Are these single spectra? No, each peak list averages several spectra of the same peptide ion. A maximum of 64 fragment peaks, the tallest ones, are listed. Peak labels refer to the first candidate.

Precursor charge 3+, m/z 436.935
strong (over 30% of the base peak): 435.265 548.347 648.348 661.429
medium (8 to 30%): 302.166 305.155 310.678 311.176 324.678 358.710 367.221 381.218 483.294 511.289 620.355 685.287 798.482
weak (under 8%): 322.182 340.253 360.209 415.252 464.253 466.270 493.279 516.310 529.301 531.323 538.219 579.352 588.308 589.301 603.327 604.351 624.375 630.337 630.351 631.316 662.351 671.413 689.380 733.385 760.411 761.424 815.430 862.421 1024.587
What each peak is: 322.182 is y2, 435.265 is y3, 548.347 is y4, 661.429 is y5, 798.482 is y6, 1024.587 is y8, 511.289 is b4, 648.348 is b5, 324.678 is b5^2, 761.424 is b6, 381.218 is b6^2, 305.155 is y2-NH3, 531.323 is y4-NH3, 493.279 is b4-H2O, 630.337 is b5-H2O, 631.316 is b5-NH3, 483.294 is a4, 620.355 is a5, 340.253 is internal-III
Best match: RKPEHIIIFR 0.99
Chemical formula: C61H101N19O13
Explained intensity: 68%
Cleavages seen: 6 of 9
Stretches of unproven order: R1-K2, P3-E4, F9-R10

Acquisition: The biological source of the sample is Zea mays. Fragmented using CID.